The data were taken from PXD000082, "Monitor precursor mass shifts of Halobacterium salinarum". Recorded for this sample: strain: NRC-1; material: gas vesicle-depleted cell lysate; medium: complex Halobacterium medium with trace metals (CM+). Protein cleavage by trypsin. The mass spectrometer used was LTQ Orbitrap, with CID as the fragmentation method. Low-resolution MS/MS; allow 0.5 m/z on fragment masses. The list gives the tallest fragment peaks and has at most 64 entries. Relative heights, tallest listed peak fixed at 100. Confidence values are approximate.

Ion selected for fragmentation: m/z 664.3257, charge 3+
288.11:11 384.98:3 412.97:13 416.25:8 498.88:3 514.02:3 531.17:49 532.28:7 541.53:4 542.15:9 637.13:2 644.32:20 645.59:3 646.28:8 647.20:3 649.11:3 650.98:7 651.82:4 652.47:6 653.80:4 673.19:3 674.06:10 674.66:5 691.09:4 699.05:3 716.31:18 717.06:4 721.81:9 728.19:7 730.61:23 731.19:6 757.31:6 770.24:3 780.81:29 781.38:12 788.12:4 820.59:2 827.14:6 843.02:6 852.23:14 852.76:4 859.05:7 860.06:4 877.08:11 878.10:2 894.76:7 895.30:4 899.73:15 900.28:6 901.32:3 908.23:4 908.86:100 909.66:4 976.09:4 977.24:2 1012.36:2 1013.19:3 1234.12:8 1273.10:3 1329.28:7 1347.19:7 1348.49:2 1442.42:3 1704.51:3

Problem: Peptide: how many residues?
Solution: Peptide length = 17 residues.

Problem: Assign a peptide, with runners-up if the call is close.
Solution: ESDVEMSVVEEILDQIR (99%)

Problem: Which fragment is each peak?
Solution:
288.11 y2
412.97 b4-H2O
416.25 y3
531.17 y4
532.28 y4 isotope
542.15 b5-H2O
644.32 y5
650.98 y11^2
673.19 b6-H2O
674.06 b12^2
691.09 b6
716.31 y12^2
721.81 b13-H2O^2
730.61 b13^2
757.31 y6
780.81 y13^2
852.23 b15^2
877.08 b8
878.10 b8 isotope
899.73 b16-H2O^2
908.86 b16^2

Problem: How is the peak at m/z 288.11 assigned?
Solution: Peak at m/z 288.11, assigned y2: the last 2 residues (IR), charge 1+.